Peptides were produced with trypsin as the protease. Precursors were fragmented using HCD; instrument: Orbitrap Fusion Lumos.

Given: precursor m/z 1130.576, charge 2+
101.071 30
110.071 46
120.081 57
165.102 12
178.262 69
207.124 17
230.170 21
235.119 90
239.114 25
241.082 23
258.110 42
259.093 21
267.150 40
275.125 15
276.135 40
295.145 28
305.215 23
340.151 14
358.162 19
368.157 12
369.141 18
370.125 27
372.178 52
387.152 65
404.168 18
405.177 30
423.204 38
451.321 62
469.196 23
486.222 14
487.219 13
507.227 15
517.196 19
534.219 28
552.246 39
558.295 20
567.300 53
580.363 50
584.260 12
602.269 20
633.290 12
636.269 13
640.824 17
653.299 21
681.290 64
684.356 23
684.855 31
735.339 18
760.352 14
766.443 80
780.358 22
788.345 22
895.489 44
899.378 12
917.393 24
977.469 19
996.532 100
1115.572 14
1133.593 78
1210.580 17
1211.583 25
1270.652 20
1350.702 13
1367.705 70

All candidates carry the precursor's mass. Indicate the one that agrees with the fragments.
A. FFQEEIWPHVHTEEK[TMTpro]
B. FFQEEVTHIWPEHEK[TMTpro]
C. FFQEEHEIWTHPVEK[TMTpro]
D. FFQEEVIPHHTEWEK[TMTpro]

FFQEEVIPHHTEWEK[TMTpro], option D.

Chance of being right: 99%
Explained peaks:
101.071 immonium Q
110.071 immonium H
120.081 immonium F
207.124 int. PH-CO
235.119 int. PH
239.114 int. HT
241.082 int. EE-H2O
258.110 int. QE
259.093 int. EE
267.150 a2
275.125 int. HH
276.135 int. FQ
295.145 b2
305.215 whole tag
340.151 int. EEV-H2O
358.162 int. EEV
368.157 int. HTE
369.141 int. QEE-H2O
372.178 int. PHH
387.152 int. QEE
405.177 int. FQE
423.204 b3
451.321 y1
486.222 int. QEEV
534.219 int. FQEE
552.246 b4
580.363 y2
602.269 int. PHHTE
653.299 a5
681.290 b5
684.356 y8++
684.855 y8++ 13C
766.443 y3
780.358 b6
788.345 int. PHHTEW
895.489 y4
996.532 y5
1133.593 y6
1270.652 y7
1367.705 y8